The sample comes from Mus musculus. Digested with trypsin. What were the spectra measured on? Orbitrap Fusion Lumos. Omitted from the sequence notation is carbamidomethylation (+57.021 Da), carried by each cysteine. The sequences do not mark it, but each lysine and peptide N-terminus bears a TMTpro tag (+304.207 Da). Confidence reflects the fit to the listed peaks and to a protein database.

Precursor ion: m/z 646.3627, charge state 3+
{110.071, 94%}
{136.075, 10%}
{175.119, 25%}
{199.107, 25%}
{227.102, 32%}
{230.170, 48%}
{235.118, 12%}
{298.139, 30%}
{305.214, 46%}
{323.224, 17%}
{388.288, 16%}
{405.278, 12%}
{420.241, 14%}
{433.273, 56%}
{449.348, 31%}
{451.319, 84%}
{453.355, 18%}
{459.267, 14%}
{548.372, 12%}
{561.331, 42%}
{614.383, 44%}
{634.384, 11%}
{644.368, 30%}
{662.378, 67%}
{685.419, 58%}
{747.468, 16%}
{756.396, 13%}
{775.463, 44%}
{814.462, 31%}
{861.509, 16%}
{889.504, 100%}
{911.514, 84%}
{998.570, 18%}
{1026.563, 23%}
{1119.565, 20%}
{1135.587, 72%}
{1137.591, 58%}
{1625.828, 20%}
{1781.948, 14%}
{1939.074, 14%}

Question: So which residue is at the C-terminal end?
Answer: Lysine (K).

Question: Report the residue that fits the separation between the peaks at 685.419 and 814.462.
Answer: The gap comes to 129.043. The residue that fits is glutamate (E), residue mass 129.043.

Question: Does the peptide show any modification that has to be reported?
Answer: No, none.

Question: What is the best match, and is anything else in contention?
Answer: QQTLNHPEAYK - 0.99

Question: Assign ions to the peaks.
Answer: 451.32 (y(1)) | 614.38 (y(2)) | 685.42 (y(3)) | 814.46 (y(4)) | 911.51 (y(5)) | 433.27 (b(1)) | 561.33 (b(2)) | 662.38 (b(3)) | 775.46 (b(4)) | 889.50 (b(5)) | 1026.56 (b(6)) | 644.37 (b(3)-H2O) | 405.28 (a(1)) | 634.38 (a(3)) | 747.47 (a(4)) | 861.51 (a(5)) | 998.57 (a(6)) | 199.11 (int(PE-CO)) | 227.10 (int(PE)) | 235.12 (int(HP)) | 298.14 (int(PEA)) | 110.07 (imm H) | 136.08 (imm Y) | 305.21 (whole tag)

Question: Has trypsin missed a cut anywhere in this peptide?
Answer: Zero.

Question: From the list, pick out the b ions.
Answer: b1, b2, b3, b4, b5 and b6.

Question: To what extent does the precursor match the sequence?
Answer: The m/z calculates to 646.3627, so the error is 0.0 ppm.